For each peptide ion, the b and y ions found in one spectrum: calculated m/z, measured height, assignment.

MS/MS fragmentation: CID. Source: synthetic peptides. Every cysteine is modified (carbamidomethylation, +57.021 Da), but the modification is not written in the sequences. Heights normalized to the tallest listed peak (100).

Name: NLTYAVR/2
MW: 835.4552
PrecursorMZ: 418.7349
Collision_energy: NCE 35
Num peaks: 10
175.119 3 y1
228.134 41 b2
274.187 2 y2
305.171 2 y5 2+
329.182 10 b3
345.224 6 y3
361.713 3 y6 2+
508.288 27 y4
609.336 100 y5
662.351 1 b6

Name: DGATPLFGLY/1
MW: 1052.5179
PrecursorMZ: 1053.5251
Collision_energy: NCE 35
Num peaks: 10
499.255 3 y4
555.277 4 b6
612.339 2 y5
702.346 29 b7
709.392 100 y6
759.367 10 b8
810.440 15 y7
872.451 78 b9
881.477 1 y8
938.498 2 y9

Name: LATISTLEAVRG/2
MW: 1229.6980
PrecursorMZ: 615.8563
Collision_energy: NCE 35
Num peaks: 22
185.128 3 b2
232.140 26 y2
286.176 8 b3
331.209 14 y3
399.260 10 b4
402.246 24 y4
486.292 9 b5
523.796 18 y10 2+
531.289 42 y5
559.314 3 y11 2+
578.340 100 b11 2+
587.340 10 b6
644.373 21 y6
700.424 8 b7
745.420 26 y7
829.467 6 b8
832.452 66 y8
900.504 6 b9
945.536 13 y9
999.572 18 b10
1046.584 16 y10
1117.621 2 y11

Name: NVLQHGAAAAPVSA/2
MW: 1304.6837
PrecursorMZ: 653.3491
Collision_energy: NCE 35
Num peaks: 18
373.208 46 y4
426.222 2 y10 2+
444.245 27 y5
467.249 4 b10 2+
515.282 15 y6
546.793 4 y12 2+
565.309 31 b12 2+
586.320 7 y7
592.320 1 b5
596.328 2 y13 2+
608.825 26 b13 2+
720.379 8 b7
791.416 9 b8
851.437 1 y10
862.453 37 b9
933.490 100 b10
1092.580 2 y12
1129.611 5 b12

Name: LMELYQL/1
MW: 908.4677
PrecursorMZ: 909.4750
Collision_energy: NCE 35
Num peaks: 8
374.174 11 b3
423.224 10 y3
487.258 13 b4
536.308 8 y4
650.322 58 b5
665.350 13 y5
778.380 100 b6
796.391 4 y6

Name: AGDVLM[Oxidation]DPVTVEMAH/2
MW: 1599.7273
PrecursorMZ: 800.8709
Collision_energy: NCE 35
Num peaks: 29
244.093 4 b3
343.161 10 b4
358.154 6 y3
393.694 3 y7 2+
442.221 2 y8 2+
456.245 26 b5
487.197 19 y4
499.734 1 y9 2+
573.252 4 y10 2+
586.265 15 y5
603.281 20 b6
629.794 13 y11 2+
679.328 13 y12 2+
687.313 26 y6
718.308 35 b7
736.842 7 y13 2+
765.352 10 y14 2+
786.381 6 y7
815.360 1 b8
883.434 66 y8
914.429 16 b9
998.461 71 y9
1015.477 33 b10
1114.545 15 b11
1145.497 100 y10
1243.588 8 b12
1258.581 49 y11
1374.628 3 b13
1445.665 9 b14

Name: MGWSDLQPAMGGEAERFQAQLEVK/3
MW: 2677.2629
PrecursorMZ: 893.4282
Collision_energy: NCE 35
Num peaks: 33
375.149 4 b3
462.181 3 b4
559.819 3 y9 2+
577.208 6 b5
616.366 2 y5
659.859 3 y11 2+
687.404 5 y6
690.292 9 b6
724.381 3 y12 2+
752.891 2 y13 2+
781.402 15 y14 2+
815.462 2 y7
818.350 26 b7
846.922 4 y15 2+
858.877 4 b16 2+
882.441 5 y16 2+
930.967 100 y17 2+
932.411 6 b17 2+
986.440 20 b9
994.997 58 y18 2+
996.441 11 b18 2+
1051.539 37 y19 2+
1095.988 2 b20 2+
1109.052 16 y20 2+
1117.480 3 b10
1118.632 3 y9
1152.530 49 b21 2+
1217.052 8 b22 2+
1245.608 5 y22 2+
1247.674 2 y10
1266.586 5 b23 2+
1274.118 7 y23 2+
1318.711 1 y11

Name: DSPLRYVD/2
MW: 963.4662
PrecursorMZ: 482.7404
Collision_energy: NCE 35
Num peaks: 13
203.066 3 b2
233.113 3 y2
381.711 100 y6 2+
396.177 4 y3
413.203 2 b4
416.222 53 b7 2+
425.227 2 y7 2+
552.278 3 y4
569.304 5 b5
665.362 2 y5
732.367 5 b6
762.414 11 y6
831.436 17 b7

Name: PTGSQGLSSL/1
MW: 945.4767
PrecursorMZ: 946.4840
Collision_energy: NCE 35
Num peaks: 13
306.166 2 y3
343.161 12 b4
419.250 7 y4
471.220 57 b5
476.271 11 y5
528.241 16 b6
604.330 27 y6
641.325 100 b7
691.362 26 y7
728.357 57 b8
748.384 72 y8
815.389 91 b9
849.431 24 y9